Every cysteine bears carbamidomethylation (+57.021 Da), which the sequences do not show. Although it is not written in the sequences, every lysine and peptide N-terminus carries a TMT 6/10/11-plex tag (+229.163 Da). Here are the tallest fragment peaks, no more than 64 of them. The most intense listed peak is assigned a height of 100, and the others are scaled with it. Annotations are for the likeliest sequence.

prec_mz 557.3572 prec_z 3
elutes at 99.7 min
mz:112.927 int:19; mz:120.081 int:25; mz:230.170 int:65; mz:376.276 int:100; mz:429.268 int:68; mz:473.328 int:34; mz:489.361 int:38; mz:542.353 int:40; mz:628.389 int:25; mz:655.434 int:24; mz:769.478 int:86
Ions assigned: 376.276 y1 +K, 489.361 y2 +L, 429.268 b2 +QA, 542.353 b3 +L, 655.434 b4 +I, 769.478 b5 +N, 230.170 whole tag
Candidate peptides:
1. QALINIGEILK (prob. 99%)
PTMs: only the fixed ones; Backbone bonds with an ion: 6 of 10; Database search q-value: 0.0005; Organism: Danio rerio; Measured neutral mass: 1669.050 Da

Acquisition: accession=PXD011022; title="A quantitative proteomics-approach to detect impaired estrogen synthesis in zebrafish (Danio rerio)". The biological source of the sample is Danio rerio. The sample: material: testis; time: 21 days exposure. For digestion, trypsin was used. Spectra from Q Exactive.